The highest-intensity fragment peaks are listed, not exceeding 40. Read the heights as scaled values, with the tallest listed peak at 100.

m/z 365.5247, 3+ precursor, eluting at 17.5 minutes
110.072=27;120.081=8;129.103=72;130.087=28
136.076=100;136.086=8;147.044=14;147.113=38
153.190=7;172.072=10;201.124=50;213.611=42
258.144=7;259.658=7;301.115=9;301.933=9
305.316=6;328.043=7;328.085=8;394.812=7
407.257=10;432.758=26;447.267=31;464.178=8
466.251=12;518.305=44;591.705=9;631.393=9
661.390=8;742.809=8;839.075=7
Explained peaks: 147.113 is y1 +K; 447.267 is y4 +GSR; 518.305 is y5 +A; 259.658 is y5(2+); 631.393 is y6 +L; 466.251 is y9(2+) +GNE; 464.178 is b4; 129.103 is y1-18; 130.087 is y1-17; 172.072 is internal GN; 301.115 is internal GNE; 136.076 is imm(Y)
Best candidate: YGNELAGSRK
Estimated confidence: almost certain, 99%
Molecular formula: C46H75N15O16 | Calculated mass: 1093.5516 Da | Precursor mass error: +0.6 ppm | Source protein: Testican-1 (Spock1, Q62288) | Order not shown by the fragments: G2-E4, G7-R9

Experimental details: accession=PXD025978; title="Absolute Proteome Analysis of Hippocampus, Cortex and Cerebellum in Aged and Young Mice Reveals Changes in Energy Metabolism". The analysed material came from Mus musculus. Conditions of this sample: strain: C57BL/10J; extract: SDS lysate, MED FASP LysC and trypsin digest. Peptides were produced with trypsin as the protease. Instrument: Q Exactive HF (fragmentation by HCD).